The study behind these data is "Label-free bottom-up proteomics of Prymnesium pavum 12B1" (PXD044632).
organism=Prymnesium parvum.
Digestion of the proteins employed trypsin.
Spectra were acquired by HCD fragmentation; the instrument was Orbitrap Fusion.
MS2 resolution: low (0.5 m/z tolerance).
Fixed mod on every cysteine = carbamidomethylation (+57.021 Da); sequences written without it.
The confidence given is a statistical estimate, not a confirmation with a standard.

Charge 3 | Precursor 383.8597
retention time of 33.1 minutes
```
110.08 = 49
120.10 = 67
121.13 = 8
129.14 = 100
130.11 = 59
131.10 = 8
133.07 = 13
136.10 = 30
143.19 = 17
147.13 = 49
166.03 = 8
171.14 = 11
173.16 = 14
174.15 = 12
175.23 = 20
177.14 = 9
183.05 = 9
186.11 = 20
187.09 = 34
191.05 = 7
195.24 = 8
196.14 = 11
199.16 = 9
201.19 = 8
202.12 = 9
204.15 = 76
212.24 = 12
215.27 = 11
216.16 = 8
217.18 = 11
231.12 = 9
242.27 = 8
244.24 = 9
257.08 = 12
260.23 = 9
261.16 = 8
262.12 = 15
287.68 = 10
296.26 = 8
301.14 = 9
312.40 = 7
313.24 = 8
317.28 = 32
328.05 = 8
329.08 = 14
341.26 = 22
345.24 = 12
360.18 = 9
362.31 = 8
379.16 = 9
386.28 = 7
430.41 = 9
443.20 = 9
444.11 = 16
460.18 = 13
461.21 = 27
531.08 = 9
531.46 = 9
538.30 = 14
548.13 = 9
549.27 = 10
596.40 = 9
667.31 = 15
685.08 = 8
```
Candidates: {"CYHSATLLGK": 0.99}
Mods: only the fixed ones
Elemental formula: C50H80N14O15S
Monoisotopic mass: 1148.5648 Da
Intensity explained: 42%
Bonds covered: 7 of 9
Protein's organism: Prymnesium parvum
Residues whose order the peaks leave open: C1-H3
Annotation: 110.08 [immonium H]; 129.14 [y1-H2O]; 133.07 [a1]; 136.10 [immonium Y]; 147.13 [y1]; 186.11 [y2-H2O]; 204.15 [y2]; 231.12 [b3++]; 296.26 [a2]; 317.28 [y3]; 345.24 [y7++]; 430.41 [y4]; 443.20 [b3-H2O]; 461.21 [b3]; 531.46 [y5]; 548.13 [b4]